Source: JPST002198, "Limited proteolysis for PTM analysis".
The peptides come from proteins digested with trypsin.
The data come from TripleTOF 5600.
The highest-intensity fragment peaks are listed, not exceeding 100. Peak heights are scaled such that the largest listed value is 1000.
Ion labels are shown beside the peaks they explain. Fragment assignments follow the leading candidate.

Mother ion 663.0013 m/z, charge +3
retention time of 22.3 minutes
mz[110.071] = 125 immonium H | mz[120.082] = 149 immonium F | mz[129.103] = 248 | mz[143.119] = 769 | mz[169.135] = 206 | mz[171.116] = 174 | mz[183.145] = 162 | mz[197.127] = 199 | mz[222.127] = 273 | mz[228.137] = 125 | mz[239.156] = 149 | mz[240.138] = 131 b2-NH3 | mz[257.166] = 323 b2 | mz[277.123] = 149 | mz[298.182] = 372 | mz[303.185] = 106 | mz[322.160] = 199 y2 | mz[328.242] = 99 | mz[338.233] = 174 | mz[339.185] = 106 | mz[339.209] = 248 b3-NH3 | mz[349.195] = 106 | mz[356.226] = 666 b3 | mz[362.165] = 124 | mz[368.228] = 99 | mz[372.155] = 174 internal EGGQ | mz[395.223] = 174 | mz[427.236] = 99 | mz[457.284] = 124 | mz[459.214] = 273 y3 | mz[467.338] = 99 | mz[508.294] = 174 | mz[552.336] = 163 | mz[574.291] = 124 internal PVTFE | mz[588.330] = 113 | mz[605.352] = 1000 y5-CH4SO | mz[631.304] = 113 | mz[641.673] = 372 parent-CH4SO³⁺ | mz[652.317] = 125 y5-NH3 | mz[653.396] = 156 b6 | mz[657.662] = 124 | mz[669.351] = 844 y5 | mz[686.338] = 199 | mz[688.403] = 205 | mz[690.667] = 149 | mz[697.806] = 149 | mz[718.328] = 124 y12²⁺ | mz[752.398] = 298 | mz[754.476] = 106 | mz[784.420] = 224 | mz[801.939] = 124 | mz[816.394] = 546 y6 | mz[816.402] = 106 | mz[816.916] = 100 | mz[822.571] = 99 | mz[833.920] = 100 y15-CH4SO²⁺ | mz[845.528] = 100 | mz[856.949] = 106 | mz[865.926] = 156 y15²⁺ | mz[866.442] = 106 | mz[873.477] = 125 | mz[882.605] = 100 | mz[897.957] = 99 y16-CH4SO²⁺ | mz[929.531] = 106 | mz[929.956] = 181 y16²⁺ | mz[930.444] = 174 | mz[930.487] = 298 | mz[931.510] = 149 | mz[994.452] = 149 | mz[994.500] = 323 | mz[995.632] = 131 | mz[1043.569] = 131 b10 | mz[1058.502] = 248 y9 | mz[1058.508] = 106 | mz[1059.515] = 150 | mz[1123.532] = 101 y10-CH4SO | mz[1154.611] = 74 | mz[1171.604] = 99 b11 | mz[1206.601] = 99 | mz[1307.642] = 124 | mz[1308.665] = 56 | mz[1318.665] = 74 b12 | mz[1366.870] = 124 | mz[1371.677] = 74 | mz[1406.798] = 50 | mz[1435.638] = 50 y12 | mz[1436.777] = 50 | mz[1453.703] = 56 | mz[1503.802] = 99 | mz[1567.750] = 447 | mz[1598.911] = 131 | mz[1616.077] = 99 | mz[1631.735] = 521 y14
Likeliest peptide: KQVPVTFEGGQM(+15.99)PIHM(+15.99)R
Posterior probability: 99%
PTMs: oxidation on M12 and oxidation on M16
Elemental formula: C86H139N25O25S2
Theoretical neutral mass: 1985.9815 Da
Precursor mass error: +0.3 ppm
Bonds covered: 11 of 16
Measured neutral mass: 1985.982 Da
Stretches of unproven order: P4-V5, F7-E8, P13-I14, M16-R17